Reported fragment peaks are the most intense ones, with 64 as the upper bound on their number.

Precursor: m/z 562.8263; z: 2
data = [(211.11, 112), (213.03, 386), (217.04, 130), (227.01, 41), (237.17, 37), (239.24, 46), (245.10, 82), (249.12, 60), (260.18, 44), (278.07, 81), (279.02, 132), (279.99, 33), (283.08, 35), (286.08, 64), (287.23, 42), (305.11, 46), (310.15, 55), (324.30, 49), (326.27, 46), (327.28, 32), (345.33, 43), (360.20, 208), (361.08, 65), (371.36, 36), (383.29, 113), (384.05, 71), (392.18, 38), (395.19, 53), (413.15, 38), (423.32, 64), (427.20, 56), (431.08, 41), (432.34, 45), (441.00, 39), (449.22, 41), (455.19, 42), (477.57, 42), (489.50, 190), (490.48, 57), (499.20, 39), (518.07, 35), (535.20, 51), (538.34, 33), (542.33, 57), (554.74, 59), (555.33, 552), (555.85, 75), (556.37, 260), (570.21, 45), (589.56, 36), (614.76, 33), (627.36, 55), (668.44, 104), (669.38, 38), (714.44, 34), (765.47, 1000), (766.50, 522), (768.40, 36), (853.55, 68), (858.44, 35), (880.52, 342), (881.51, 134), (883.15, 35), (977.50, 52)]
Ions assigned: y(3) (345.33), y(5) (555.33), y(5)++ (278.07), y(6) (668.44), y(7) (765.47), y(7)++ (383.29), y(8) (880.52), y(9) (977.50), y(9)++ (489.50), b(2) (245.10), b(3) (360.20), b(5) (570.21), y(5)-NH3 (538.34), a(2) (217.04), a(5) (542.33), b(3) iso1 (361.08), y(6) iso1 (669.38), y(7) iso1 (766.50), y(8) iso1 (881.51)
Potential peptides: {"FPDPLPILGR": 0.99}
Calculated monoisotopic mass: 1123.6390 Da; Bond coverage: 6 of 9; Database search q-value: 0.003; Observed mass: 1123.638 Da; Order not shown by the fragments: P6-I7, L8-R10

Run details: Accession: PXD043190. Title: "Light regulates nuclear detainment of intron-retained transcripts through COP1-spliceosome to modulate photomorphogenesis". Organism: Arabidopsis thaliana. Sample details: genotype: DCS6 overexpression (YFP tag); treatment: immunoprecipitation bait DCS6 (YFP tag). The peptides come from proteins digested with trypsin. Recorded with HCD fragmentation (instrument: Orbitrap Fusion). Expect fragment mass errors of up to 0.5 m/z.